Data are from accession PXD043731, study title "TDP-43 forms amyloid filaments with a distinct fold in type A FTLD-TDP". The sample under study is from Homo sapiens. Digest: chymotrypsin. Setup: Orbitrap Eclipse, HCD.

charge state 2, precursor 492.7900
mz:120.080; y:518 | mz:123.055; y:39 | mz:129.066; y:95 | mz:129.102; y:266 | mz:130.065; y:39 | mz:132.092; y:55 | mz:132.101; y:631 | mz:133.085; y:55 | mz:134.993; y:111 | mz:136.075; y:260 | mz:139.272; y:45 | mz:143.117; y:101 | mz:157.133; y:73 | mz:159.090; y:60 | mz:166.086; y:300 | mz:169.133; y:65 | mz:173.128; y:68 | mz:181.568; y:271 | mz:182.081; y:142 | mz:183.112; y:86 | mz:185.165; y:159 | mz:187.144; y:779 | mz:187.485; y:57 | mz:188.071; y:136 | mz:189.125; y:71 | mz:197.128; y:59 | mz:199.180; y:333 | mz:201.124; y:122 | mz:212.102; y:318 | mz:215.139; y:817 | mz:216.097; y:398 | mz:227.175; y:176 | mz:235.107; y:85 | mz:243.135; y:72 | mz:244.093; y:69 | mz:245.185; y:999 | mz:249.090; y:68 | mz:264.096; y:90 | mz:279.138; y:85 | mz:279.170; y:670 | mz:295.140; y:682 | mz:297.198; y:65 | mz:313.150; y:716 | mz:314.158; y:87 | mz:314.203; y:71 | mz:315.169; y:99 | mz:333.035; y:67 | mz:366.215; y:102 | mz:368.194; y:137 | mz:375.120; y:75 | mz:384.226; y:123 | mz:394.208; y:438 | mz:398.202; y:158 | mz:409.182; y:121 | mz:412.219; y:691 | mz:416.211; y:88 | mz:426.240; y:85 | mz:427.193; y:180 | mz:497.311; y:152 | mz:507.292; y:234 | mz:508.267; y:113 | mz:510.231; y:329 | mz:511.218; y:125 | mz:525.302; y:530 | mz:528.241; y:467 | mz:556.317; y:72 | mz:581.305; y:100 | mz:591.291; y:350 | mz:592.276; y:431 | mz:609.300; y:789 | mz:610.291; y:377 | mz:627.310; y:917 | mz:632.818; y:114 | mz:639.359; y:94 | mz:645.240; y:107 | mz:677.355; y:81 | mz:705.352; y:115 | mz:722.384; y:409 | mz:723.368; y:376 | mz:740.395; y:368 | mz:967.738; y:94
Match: TNPNTVIIL
ID confidence: 99%
Error: +0.3 ppm | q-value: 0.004 | Protein match: Ras-related protein Rab-14 (RAB14, P61106) | Position in protein: 113-121 | Taxon: Homo sapiens | Measured neutral mass: 983.565 Da | Order taken from the database: T1-N2
Fragment assignments: 132.10 is y1 | 173.13 is int TV-CO | 183.11 is int TV-H2O | 201.12 is int TV | 212.10 is int NP | 216.10 is b2 | 227.18 is y2-H2O | 245.19 is y2 | 295.14 is b3-H2O | 313.15 is b3 | 409.18 is b4-H2O | 412.22 is int PNTV | 427.19 is b4 | 510.23 is b5-H2O | 511.22 is b5-NH3 | 525.30 is int PNTVI | 528.24 is b5 | 609.30 is b6-H2O | 627.31 is b6 | 722.38 is b7-H2O | 723.37 is b7-NH3 | 740.40 is b7